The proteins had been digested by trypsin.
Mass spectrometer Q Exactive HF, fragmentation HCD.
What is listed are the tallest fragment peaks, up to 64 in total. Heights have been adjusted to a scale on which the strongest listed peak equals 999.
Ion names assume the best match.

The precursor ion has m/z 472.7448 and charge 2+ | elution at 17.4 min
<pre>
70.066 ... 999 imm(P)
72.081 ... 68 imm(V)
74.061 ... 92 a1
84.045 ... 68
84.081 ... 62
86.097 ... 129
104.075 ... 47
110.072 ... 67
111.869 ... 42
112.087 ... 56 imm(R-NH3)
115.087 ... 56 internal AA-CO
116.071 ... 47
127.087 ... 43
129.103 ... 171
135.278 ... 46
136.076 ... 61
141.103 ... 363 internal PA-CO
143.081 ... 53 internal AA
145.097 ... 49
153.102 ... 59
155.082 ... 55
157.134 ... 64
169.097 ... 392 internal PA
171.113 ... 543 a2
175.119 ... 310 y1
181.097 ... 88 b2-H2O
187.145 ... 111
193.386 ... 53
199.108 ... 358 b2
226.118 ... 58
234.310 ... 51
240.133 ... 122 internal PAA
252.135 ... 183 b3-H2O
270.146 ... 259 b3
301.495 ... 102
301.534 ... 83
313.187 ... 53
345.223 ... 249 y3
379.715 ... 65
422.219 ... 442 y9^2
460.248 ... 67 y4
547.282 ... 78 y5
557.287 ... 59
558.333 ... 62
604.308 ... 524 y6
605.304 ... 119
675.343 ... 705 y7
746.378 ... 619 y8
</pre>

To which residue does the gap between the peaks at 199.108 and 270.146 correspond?
A residue mass of 71.037, that of alanine (A), matches the observed gap of 71.038.

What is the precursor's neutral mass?
M = (m/z − 1.00728) × 2 = 943.475 Da.

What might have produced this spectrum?
TPAAGSDAVR
Confidence in the match: 99%
Competing matches: none